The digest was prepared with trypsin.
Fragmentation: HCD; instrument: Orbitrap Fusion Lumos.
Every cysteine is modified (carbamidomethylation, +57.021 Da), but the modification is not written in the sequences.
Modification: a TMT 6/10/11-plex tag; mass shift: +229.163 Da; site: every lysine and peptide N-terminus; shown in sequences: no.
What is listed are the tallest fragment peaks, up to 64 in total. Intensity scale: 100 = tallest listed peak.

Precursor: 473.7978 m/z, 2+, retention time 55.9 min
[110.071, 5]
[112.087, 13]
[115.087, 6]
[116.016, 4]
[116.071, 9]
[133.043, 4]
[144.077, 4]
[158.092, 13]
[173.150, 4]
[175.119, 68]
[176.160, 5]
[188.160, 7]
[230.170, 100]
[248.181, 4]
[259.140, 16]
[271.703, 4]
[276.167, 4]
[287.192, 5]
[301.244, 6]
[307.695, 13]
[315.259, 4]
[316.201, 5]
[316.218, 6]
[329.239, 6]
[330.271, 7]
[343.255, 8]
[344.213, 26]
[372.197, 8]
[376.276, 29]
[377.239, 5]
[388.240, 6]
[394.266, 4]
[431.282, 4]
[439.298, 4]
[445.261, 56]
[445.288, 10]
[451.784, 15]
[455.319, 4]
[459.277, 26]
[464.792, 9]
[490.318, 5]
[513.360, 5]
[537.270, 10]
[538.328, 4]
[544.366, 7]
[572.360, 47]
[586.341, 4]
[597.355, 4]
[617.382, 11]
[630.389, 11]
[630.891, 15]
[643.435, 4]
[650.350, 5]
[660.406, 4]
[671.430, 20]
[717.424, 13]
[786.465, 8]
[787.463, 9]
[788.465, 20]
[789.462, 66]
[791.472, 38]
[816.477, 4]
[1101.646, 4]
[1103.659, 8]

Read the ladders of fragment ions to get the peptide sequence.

The precursor m/z of 473.7978 at charge 2+ translates to a neutral mass of 945.581 Da.

Series: y; read from: C-terminus; start: water plus a proton (19.018):
y1 175.119: +156.101 = R
y2 276.167: +101.048 = T
y(n) 660.406: +384.239 = a stretch of undetermined residues
The last y ion falls 286.18 short of MH+, which corresponds to G with the terminal +229.16

With a proton (1.007) as the starting point, the b ladder from the N-terminus reads:
b1 287.192: +286.185 = G with the terminal +229.16
b2 388.240: +101.048 = T
b3 459.277: +71.037 = A
b4 572.360: +113.083 = L/I
b5 671.430: +99.070 = V
From: last b ion; to: whole peptide (MH+ - H2O); difference: 257.15 = possibly R + T

The peptide that matches is GTALVTR, with a calculated mass of 945.581 Da. The ladders do not distinguish L from I.

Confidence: confident, 99%
Ion assignments:
175.119: y1
276.167: y2
660.406: y6
287.192: b1
388.240: b2
459.277: b3
572.360: b4
671.430: b5
158.092: y1-17
259.140: y2-17
431.282: a3
544.366: a4
643.435: a5
464.792: precursor-18^2
112.087: R-17 immonium
230.170: tag ion